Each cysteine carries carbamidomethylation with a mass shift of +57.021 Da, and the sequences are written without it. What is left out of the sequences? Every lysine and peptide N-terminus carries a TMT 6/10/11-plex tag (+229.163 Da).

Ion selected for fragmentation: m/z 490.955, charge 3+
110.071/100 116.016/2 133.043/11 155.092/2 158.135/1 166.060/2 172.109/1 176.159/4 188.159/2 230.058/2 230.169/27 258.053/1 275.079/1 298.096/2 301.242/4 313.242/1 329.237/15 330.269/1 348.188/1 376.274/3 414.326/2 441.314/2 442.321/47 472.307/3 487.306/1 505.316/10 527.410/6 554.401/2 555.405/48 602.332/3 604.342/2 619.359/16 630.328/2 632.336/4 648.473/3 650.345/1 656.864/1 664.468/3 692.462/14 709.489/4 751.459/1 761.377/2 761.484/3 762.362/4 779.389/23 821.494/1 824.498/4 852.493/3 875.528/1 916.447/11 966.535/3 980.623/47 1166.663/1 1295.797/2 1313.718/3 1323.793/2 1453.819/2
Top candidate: VLIHCNKE (near certain)
PTMs: only the fixed ones
Monoisotopic mass: 1469.8430 Da
Explained intensity: 79%
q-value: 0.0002
Protein match: Sorbitol dehydrogenase (NEMVEDRAFT_v1g193535, A7SU04)
Location: 309-316
Species: Nematostella vectensis
Ions assigned: 110.071 -> immonium H, 133.043 -> immonium C(cam), 230.169 -> intact tag, 275.079 -> int(CN), 298.096 -> int(HC), 301.242 -> a1, 329.237 -> b1, 414.326 -> a2, 442.321 -> b2, 472.307 -> int(NK), 487.306 -> y2-H2O, 505.316 -> y2, 527.410 -> a3, 555.405 -> b3, 602.332 -> y3-NH3, 619.359 -> y3, 632.336 -> int(CNK), 664.468 -> a4, 692.462 -> b4, 761.377 -> y4-H2O, 762.362 -> y4-NH3, 779.389 -> y4, 824.498 -> a5, 852.493 -> b5, 916.447 -> y5, 966.535 -> b6, 1295.797 -> a7, 1323.793 -> b7

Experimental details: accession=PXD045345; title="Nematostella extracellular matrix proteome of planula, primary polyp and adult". Organism(s): Nematostella vectensis. The sample: material: decellularized mesoglea (extracellular matrix). Proteolysis: trypsin. For these measurements the instrument was Q Exactive.